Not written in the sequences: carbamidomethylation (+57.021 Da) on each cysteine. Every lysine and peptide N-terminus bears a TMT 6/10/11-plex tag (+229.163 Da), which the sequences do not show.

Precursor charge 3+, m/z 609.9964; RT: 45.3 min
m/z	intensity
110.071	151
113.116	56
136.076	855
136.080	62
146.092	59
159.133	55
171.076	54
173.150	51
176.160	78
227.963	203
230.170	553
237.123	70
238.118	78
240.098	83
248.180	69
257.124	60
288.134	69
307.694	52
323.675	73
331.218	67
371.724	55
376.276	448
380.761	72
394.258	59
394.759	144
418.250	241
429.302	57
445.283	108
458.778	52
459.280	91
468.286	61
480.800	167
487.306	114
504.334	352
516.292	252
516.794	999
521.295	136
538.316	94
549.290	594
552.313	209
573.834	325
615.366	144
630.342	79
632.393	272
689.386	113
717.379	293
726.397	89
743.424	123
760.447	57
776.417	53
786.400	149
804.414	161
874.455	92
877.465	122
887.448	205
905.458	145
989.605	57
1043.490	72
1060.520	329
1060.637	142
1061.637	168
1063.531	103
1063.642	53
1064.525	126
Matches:
* TSMPASTYQQQK (prob. 0.99)
Precursor mass error: +3.9 ppm
Bond coverage: 10 of 11
Protein: Putative RNA-binding protein Alsin2 (Alsin2, Q9VVI1)
Species: Drosophila melanogaster
Identified fragments: 376.28 = y1, 504.33 = y2, 632.39 = y3, 760.45 = y4, 331.22 = b1, 418.25 = b2, 549.29 = b3, 717.38 = b5, 804.41 = b6, 905.46 = b7, 487.31 = y2-NH3, 615.37 = y3-NH3, 743.42 = y4-NH3, 786.40 = b6-H2O, 887.45 = b7-H2O, 521.30 = a3, 689.39 = a5, 776.42 = a6, 877.47 = a7, 257.12 = QQ internal, 136.08 = Y immonium, 230.17 = tag ion

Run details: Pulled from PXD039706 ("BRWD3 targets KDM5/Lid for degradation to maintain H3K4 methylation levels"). Organism: Drosophila melanogaster. Recorded for this sample: material: embryos; time: 18-24 h after egg laying; extract: anti-HA immunoprecipitation; mixed conditions: BRWD3-HA IP and Oregon-R control IP, 3 replicates each. Proteins were subjected to digestion with trypsin. Note that the data were acquired on Orbitrap Fusion with HCD fragmentation.